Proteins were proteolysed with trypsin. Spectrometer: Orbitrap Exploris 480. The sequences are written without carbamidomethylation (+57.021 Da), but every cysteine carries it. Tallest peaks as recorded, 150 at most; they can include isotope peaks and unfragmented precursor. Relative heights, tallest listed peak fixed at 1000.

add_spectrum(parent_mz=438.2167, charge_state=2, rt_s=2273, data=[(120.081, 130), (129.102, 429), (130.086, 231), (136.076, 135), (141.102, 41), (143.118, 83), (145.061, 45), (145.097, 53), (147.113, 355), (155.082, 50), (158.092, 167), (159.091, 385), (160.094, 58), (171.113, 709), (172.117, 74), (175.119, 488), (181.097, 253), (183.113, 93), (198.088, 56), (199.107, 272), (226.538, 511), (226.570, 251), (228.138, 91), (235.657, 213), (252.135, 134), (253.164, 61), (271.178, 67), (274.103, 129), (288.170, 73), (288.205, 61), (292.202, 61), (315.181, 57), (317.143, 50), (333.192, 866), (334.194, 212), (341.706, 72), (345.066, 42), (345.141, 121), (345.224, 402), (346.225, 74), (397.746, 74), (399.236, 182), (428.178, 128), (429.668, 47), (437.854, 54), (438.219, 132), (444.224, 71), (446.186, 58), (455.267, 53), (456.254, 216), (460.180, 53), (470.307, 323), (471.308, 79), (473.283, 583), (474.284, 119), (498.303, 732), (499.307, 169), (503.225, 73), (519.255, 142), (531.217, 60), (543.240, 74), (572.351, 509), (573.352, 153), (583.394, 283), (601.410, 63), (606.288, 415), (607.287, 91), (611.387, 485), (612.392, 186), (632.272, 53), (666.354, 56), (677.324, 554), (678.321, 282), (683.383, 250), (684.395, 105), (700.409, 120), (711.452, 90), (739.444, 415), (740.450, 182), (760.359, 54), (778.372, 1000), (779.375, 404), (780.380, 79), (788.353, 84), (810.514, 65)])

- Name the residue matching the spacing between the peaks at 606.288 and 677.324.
  A difference of 71.036 is observed; it matches alanine (A), residue mass 71.037.

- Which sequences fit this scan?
  PTASGEWK
Certainty: 99%

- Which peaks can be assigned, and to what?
  y(1) = 147.113 | y(2) = 333.192 | y(4) = 519.255 | y(5) = 606.288 | y(6) = 677.324 | y(7) = 778.372 | b(2) = 199.107 | b(6) = 543.240 | y(1)-H2O = 129.102 | y(1)-NH3 = 130.086 | y(2)-H2O = 315.181 | y(3)-H2O = 444.224 | y(7)-H2O = 760.359 | b(2)-H2O = 181.097 | b(3)-H2O = 252.135 | a(2) = 171.113 | p(2+) = 438.219 | SGE internal = 274.103 | TASG internal = 317.143 | ASGE internal = 345.141 | SGEW internal = 460.180 | Imm-W = 159.091 | Imm-W 13C = 160.094 | a(2) 13C = 172.117 | y(2) 13C = 334.194 | y(5) 13C = 607.287 | y(7) 13C = 779.375 | y(7) 13C2 = 780.380

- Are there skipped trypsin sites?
  None.